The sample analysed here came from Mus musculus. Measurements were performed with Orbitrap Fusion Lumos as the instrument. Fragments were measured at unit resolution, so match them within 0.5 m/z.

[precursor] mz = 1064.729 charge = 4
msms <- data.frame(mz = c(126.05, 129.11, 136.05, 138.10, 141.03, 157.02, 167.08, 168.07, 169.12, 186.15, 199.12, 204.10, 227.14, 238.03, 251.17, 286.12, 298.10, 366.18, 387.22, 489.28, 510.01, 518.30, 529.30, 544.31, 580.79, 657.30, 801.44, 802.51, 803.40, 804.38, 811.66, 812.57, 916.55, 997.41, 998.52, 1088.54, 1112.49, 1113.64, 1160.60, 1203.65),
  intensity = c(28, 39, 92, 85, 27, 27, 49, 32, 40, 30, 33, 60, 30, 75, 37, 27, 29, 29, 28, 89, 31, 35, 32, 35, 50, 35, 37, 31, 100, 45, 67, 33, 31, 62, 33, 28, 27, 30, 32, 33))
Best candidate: no reliable match
Neutral mass: 4254.887 Da